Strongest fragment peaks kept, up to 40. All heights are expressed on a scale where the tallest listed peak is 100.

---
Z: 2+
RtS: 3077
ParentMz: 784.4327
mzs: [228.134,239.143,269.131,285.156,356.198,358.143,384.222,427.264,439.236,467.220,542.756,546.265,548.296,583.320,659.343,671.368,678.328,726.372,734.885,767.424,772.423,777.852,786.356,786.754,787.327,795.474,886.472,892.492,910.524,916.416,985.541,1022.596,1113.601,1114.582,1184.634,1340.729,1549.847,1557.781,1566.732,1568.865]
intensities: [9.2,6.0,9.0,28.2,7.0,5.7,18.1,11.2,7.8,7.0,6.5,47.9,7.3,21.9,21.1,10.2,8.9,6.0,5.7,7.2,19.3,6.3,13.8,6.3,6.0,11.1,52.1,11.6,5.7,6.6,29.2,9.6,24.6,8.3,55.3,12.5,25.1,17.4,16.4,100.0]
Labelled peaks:
ion	m/z
b2	228.134
b3	285.156
b4	384.222
y5	546.265
y10-H2O++	548.296
b6	583.320
y6	659.343
y14-NH3++	726.372
y14++	734.885
y7	772.423
y8	886.472
b9-NH3	892.492
y9	985.541
b10	1022.596
y10	1113.601
y11	1184.634
y13	1340.729
Leading candidate: VQGVAQVNIIGGQER
Conf.: 99%
Elemental formula: C66H114N22O22; Theoretical neutral mass: 1566.8478 Da; Precursor error: +1.9 ppm; Bonds covered: 10 of 14; Protein: Hydrophobic/amphiphilic exporter-1, HAE1 family (SAMN05444388_101682, A0A1M5H3U1); Residues: 167-181; Stretches of unproven order: G11-R15

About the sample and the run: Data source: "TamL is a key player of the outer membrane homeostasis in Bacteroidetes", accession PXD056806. Species sampled: Flavobacterium johnsoniae. Conditions of this sample: medium: CYE medium. Proteins were proteolysed with trypsin. For these measurements the instrument was timsTOF Pro.